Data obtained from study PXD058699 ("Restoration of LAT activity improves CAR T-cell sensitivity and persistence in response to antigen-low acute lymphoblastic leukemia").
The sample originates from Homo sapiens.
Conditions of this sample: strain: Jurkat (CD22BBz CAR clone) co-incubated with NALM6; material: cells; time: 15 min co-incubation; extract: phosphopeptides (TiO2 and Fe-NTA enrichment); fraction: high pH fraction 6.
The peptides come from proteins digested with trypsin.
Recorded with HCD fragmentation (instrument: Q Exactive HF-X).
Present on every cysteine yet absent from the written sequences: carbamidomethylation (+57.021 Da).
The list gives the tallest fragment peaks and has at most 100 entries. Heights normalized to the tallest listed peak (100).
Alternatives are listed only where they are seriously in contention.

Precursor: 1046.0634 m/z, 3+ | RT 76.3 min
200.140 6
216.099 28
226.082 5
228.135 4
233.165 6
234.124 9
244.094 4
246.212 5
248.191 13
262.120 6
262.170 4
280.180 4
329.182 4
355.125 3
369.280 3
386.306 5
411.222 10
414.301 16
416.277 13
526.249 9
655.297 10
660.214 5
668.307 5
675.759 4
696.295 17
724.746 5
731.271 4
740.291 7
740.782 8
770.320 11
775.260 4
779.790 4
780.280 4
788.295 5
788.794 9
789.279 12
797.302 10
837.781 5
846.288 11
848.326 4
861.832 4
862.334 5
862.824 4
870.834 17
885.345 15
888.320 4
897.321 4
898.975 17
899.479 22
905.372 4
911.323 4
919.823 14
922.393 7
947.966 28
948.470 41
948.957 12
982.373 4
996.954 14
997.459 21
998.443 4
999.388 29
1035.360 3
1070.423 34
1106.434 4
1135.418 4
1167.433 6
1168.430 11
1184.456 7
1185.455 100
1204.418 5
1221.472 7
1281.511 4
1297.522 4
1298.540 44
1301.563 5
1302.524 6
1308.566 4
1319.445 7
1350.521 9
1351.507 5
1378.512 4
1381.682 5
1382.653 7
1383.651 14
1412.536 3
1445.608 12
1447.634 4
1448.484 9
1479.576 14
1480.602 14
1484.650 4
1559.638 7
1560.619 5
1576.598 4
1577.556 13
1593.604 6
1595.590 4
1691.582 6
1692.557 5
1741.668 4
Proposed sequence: SQLDDHPES(+79.97)DDEENFIDANDDEDMEK(+4.03)
Conf.: firm
Modifications: phosphorylation on S9 and a SILAC label on K26
Molecular formula: C122H175[2H]4N32O61PS
Monoisotopic mass: 3135.1598 Da
Precursor error: +2.7 ppm
Backbone bonds with an ion: 19 of 25
Organism: Homo sapiens
Measured neutral mass: 3135.168 Da
Identified fragments: 216.099: b2; 226.082: internal EN-18; 234.124: internal NF-28; 244.094: internal EN; 262.120: internal NF; 262.170: y2-18; 280.180: y2; 329.182: b3; 411.222: y3; 526.249: y4; 655.297: y5; 675.759: b12-98^2; 696.295: b6; 724.746: b12^2; 770.320: y6; 797.302: b14-98^2; 837.781: b14-17^2; 846.288: b14^2; 870.834: b15-98^2; 885.345: y7; 905.372: b8-17; 919.823: b15^2; 922.393: b8; 982.373: y8-17; 999.388: y8; 1070.423: y9; 1106.434: b10-98; 1167.433: y10-18; 1168.430: y10-17; 1185.455: y10; 1204.418: b10; 1221.472: b11-98; 1281.511: y11-17; 1298.540: y11; 1319.445: b11; 1350.521: b12-98; 1445.608: y12; 1448.484: b12; 1559.638: y13; 1593.604: b14-98; 1691.582: b14